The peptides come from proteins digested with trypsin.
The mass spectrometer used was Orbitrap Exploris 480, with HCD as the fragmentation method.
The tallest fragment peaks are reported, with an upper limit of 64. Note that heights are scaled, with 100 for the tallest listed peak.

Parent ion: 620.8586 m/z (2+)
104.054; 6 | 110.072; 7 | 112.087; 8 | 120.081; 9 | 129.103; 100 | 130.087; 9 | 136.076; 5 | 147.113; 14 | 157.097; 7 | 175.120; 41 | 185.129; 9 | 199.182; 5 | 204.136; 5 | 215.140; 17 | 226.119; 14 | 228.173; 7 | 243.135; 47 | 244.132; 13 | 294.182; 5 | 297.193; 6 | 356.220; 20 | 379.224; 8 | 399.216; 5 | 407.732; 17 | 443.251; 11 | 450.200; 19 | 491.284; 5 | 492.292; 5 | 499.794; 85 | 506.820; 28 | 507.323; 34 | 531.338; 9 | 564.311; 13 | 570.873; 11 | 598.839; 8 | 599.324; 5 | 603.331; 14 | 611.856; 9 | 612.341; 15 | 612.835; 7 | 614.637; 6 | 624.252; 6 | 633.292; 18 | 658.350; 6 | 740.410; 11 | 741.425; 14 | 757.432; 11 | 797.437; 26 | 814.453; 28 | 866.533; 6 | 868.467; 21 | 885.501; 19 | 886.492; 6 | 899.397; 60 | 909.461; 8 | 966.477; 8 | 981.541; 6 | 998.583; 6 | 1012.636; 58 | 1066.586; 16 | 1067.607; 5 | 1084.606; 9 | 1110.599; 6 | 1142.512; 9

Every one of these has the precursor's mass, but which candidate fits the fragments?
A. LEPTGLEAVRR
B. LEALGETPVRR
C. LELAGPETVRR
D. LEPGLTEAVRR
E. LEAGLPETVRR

C. Matched b and y ions per candidate: 6 for A, 10 for B, 14 for C, 6 for D and 9 for E.

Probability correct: 99%
Marked peaks:
- y1, 175.120
- y4, 531.338
- y6, 757.432
- y6²⁺, 379.224
- y7, 814.453
- y7²⁺, 407.732
- y8, 885.501
- y8²⁺, 443.251
- y9, 998.583
- y9²⁺, 499.794
- y10²⁺, 564.311
- b2, 243.135
- b3, 356.220
- b10, 1066.586
- y6-NH3, 740.410
- y7-NH3, 797.437
- y7-NH3²⁺, 399.216
- y8-NH3, 868.467
- y9-NH3, 981.541
- y9-NH3²⁺, 491.284
- y10-NH3, 1110.599
- a2, 215.140
- prec-H2O²⁺, 611.856
- prec-NH3²⁺, 612.341
- int LA, 185.129
- int AGP, 226.119
- imm(R-NH3), 112.087